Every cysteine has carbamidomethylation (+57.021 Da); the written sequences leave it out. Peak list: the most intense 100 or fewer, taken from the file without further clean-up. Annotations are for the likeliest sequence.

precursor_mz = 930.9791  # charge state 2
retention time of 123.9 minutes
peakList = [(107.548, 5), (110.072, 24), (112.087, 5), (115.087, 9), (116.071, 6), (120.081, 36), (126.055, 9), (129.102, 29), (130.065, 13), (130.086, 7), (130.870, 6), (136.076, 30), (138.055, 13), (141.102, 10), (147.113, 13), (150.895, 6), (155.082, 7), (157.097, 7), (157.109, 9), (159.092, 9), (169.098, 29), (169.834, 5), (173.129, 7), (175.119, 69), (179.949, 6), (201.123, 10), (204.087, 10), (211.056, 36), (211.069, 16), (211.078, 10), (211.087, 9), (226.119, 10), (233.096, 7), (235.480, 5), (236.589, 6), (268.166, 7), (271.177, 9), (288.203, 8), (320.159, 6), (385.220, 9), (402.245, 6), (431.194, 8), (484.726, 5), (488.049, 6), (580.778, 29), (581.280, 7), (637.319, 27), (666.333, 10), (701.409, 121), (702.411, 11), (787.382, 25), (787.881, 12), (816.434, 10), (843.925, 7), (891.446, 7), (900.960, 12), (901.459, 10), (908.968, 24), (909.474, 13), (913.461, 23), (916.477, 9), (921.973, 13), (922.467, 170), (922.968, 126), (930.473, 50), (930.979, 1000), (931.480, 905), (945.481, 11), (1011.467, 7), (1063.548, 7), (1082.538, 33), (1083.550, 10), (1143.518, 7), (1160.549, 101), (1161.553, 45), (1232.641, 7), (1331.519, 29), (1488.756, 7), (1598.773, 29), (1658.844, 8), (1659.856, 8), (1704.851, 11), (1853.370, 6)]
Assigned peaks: H immonium = 110.072; R-17 immonium = 112.087; F immonium = 120.081; y1-18 = 157.109; W immonium = 159.092; y1 = 175.119; y2-17 = 271.177; y2 = 288.203; y3-17 = 385.220; y3 = 402.245; b9(2+) = 580.778; b9(2+) iso1 = 581.280; b10(2+) = 637.319; b5 = 666.333; y5 = 701.409; y5 iso1 = 702.411; b12(2+) = 787.382; b12(2+) iso1 = 787.881; y6 = 816.434; b13(2+) = 843.925; b7 = 916.477; p-18(2+) = 921.973; p-17(2+) = 922.467; p-17(2+) iso1 = 922.968; p(2+) = 930.979; p(2+) iso1 = 931.480; y7 = 945.481; y8 = 1082.538; y8 iso1 = 1083.550; b9-17 = 1143.518; b9 = 1160.549; b9 iso1 = 1161.553; y13 = 1704.851
Peptide matches:
  RFNTFIHEDIWNIR 99%
Formula: C86H125N25O22; Calculated mass: 1859.9431 Da; From protein: Ribonuclease 4 (RNASE4, P34096); Position in protein: 69-82; Organism: Homo sapiens; Precursor neutral mass: 1859.944 Da; Residues the ladder does not order: F2-F5

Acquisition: The sample analysed here came from Homo sapiens. The sample: material: stimulated saliva; extract: LysC and trypsin digest; method: nano-LC C18 reversed phase, Q Exactive HF, top12 DDA HCD. Digestion was done with trypsin. These are HCD spectra.